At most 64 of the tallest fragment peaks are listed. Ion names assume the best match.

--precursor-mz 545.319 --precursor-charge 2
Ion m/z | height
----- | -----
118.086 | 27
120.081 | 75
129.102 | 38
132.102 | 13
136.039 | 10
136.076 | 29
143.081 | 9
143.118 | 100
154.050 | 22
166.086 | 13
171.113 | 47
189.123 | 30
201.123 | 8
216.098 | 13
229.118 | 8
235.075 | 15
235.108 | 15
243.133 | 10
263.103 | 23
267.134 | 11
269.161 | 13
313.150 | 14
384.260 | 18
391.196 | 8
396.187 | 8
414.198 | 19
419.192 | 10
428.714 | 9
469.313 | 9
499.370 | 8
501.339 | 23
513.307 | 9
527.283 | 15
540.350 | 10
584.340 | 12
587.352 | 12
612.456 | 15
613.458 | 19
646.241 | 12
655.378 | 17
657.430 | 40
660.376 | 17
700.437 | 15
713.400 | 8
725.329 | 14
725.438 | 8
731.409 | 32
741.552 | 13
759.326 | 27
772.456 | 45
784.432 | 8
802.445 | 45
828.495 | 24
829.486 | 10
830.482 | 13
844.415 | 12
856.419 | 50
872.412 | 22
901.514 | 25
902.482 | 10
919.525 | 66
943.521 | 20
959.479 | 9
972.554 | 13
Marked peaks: 118.086 = y1; 189.123 = y2; 501.339 = y5; 657.430 = y7; 772.456 = y8; 919.525 = y9; 171.113 = b2; 830.482 = b8; 901.514 = b9; 972.554 = b10; 143.118 = a2; 384.260 = int KLAA; 419.192 = int VFDG; 120.081 = imm F
Match: AVFDGVKLAAV
Chance of being right: 0.99
Close rivals: none close
Modified residues: none
Formula: C51H84N12O14
Monoisotopic mass: 1088.6230 Da
Matched intensity: 40%
Species: Homo sapiens
Precursor neutral mass: 1088.623 Da

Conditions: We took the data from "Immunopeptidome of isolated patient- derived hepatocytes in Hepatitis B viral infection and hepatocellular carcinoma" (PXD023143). The sample under study is from Homo sapiens. Experimental condition: extract: HLA-I bound peptides (immunoprecipitation). The workflow contained no protease digestion step. MS2 spectra: HCD, acquired on Orbitrap Fusion Lumos.